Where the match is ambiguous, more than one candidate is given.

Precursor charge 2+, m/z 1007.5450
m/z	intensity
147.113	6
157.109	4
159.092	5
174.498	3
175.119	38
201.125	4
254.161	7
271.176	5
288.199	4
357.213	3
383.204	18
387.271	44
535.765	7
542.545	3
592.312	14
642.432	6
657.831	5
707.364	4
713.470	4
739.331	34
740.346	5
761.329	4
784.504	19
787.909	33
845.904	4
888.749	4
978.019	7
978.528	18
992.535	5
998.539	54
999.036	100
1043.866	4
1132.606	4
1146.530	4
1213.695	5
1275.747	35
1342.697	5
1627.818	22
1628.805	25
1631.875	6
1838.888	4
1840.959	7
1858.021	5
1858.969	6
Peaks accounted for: {"175.119": "y1 +R", "288.199": "y2 +L", "387.271": "y3 +V", "1275.747": "y11", "1631.875": "y15", "254.161": "b2 +RP", "383.204": "b3 +E", "739.331": "b7", "535.765": "b10^2 +IFA", "592.312": "b11^2 +I", "657.831": "b12^2 +M", "707.364": "b13^2 +V", "1627.818": "b15 +VD", "157.109": "y1-18", "271.176": "y2-17", "1840.959": "y17-17", "998.539": "precursor-18^2", "999.036": "precursor-17^2"}
Suggested sequence: RPEGSPDIFAIMVVDVLR 99%
Modifications: none | Monoisotopic mass: 2013.0717 Da | Precursor mass error: +1.8 ppm | Intensity explained: 68% | Backbone bonds with an ion: 10 of 17 | From protein: PD-(D/E)XK motif protein (Pden_2089, A1B3T7) | Precursor neutral mass: 2013.075 Da

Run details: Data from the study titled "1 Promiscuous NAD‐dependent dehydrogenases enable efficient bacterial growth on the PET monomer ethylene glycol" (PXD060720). Sample source (organism): Paracoccus denitrificans SD1. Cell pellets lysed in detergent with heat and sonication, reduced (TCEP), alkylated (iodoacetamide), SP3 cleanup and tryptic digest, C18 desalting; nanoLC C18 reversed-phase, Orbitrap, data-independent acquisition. Experimental condition: material: cells. The enzyme used for digestion was trypsin. Fragmentation by HCD; spectra measured on Orbitrap Exploris 480.